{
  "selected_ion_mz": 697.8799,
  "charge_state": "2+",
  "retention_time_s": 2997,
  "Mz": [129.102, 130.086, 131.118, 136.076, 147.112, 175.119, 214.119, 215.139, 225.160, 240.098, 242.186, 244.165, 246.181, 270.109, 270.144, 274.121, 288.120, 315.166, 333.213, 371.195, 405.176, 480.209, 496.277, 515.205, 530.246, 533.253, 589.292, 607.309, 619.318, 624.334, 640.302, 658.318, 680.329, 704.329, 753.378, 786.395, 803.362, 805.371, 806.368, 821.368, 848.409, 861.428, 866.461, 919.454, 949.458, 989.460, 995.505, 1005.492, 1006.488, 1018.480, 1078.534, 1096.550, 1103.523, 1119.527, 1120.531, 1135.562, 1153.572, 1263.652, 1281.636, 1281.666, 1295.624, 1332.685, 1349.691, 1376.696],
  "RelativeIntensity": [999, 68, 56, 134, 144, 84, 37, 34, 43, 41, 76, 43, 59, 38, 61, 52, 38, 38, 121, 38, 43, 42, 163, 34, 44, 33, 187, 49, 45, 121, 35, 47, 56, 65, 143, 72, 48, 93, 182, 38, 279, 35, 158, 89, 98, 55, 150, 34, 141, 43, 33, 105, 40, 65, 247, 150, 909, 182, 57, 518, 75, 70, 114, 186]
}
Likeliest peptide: IKGTELEQYSVK
Estimated confidence: firm, 99%
Formula: C62H103N15O21
Theoretical neutral mass: 1393.7453 Da
Matched intensity: 59%
Fragment annotation:
y1-H2O: 129.102
y1-NH3: 130.086
Imm-Y: 136.076
y1: 147.112
b2-NH3: 225.160
b2: 242.186
y2: 246.181
int GTE-H2O: 270.109
int GTE: 288.120
y3: 333.213
int LEQ: 371.195
y4: 496.277
y5-NH3: 607.309
y5: 624.334
y6: 753.378
y7: 866.461
y8: 995.505
y9-H2O: 1078.534
y9: 1096.550
y10-H2O: 1135.562
y10: 1153.572
y11-H2O: 1263.652
y11: 1281.666

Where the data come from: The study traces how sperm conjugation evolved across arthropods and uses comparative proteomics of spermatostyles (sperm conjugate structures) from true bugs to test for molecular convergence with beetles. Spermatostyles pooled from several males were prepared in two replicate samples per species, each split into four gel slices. Conditions of this sample: organism: Cuerna striata; material: spermatostyles (pooled from several males); extract: SDS-PAGE gel slice, in-gel tryptic digest; fraction: gel slice 2. Enzyme used for proteolysis: trypsin. Instrument | Orbitrap Fusion Lumos.